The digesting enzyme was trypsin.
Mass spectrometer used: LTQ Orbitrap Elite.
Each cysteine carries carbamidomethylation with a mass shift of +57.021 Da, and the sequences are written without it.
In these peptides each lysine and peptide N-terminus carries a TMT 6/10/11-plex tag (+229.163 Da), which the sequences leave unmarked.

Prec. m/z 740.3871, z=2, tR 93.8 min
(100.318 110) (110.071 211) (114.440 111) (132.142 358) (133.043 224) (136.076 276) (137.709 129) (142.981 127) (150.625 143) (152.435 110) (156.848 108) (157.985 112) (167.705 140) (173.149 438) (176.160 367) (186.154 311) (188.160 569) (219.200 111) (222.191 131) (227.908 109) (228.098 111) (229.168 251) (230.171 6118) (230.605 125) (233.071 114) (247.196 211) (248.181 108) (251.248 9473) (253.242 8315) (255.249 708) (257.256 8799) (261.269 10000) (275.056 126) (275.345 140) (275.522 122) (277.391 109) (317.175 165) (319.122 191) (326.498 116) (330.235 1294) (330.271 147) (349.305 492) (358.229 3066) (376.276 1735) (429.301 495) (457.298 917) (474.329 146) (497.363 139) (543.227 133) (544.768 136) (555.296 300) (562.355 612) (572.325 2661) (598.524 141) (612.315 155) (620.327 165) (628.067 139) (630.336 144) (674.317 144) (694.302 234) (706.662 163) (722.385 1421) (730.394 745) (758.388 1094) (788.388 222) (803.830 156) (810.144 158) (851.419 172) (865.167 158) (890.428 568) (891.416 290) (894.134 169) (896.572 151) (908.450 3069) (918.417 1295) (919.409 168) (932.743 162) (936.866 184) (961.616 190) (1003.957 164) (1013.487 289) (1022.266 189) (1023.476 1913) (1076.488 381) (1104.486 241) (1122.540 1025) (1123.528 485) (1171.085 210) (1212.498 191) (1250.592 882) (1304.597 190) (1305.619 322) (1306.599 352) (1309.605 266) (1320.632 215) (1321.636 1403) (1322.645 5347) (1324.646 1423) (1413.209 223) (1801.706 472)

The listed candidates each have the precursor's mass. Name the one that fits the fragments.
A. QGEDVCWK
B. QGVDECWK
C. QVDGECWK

Answer: C
How many b and y ions does each candidate match? 8 for A, 9 for B and 11 for C.

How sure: 99%
Fragment annotation: y1 376.276; y2 562.355; y3 722.385; y5 908.450; y6 1023.476; y7 1122.540; b1 358.229; b2 457.298; b3 572.325; b5 758.388; b6 918.417; y5-NH3 891.416; b3-NH3 555.296; b4-NH3 612.315; a1 330.235; a2 429.301; a5 730.394; a6 890.428; C(cam) immonium 133.043; tag ion 230.171